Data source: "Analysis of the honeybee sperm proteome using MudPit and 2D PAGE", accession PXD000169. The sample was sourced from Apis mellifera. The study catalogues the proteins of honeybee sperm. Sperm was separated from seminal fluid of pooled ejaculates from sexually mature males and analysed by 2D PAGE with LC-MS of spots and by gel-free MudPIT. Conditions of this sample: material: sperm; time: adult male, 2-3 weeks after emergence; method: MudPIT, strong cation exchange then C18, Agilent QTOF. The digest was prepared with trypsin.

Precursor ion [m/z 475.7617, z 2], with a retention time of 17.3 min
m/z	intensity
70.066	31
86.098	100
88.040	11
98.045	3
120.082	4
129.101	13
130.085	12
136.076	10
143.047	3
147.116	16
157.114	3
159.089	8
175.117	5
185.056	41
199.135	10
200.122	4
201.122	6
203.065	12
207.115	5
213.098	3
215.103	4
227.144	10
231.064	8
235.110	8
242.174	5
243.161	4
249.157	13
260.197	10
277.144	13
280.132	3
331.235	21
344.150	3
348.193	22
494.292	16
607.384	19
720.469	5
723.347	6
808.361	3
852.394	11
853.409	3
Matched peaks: 86.098 -> immonium L/I | 88.040 -> a1 | 129.101 -> y1-H2O | 130.085 -> y1-NH3 | 136.076 -> immonium Y | 147.116 -> y1 | 203.065 -> a2 | 207.115 -> YA-CO internal | 231.064 -> b2 | 235.110 -> YA internal | 260.197 -> y2 | 331.235 -> y3 | 344.150 -> b3 | 348.193 -> LYA internal | 494.292 -> y4 | 607.384 -> y5 | 720.469 -> y6
Match: DDILYALK
Chance of being right: 0.99
Modifications: none | Chemical formula: C44H71N9O14 | Calculated mass: 949.5120 Da | Precursor error: -3.4 ppm | Share of listed intensity explained: 60% | Cleavages seen: 6 of 7 | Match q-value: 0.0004 | Order taken from the database: none